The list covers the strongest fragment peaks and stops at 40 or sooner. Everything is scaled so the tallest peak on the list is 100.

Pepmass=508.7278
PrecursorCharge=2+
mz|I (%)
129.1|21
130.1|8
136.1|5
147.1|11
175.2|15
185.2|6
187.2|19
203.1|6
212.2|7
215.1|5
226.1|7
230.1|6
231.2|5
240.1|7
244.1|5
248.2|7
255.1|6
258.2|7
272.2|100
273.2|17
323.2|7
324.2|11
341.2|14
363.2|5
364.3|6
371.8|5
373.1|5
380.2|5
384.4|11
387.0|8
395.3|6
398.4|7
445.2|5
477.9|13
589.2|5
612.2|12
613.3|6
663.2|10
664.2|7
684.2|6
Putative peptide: QEM[Oxidation]PQDPR (confident)
Mods: oxidation on M3
Formula: C40H65N13O16S
Protein match: Small glutamine-rich tetratricopeptide repeat-containing protein alpha (Sgta, Q8BJU0)
Location: 70-77
Precursor neutral mass: 1015.441 Da
Order not fixed by the main ion series: Q1-E2, M3-D6
Interpreted peaks: 175.2: y1+; 230.1: a2+; 240.1: b2-H2O+; 255.1: y2-NH3+; 272.2: y2+; 380.2: y6++; 387.0: b3-H2O+ or y3+; 612.2: y5+ or b5-H2O+

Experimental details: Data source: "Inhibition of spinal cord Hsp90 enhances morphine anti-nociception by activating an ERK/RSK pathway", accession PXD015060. organism=Mus musculus. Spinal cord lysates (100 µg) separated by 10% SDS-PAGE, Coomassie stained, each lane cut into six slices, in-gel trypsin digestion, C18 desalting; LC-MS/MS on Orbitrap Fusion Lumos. Mass spectrometer used: Orbitrap Fusion Lumos. MS2 resolution: low (0.5 m/z tolerance).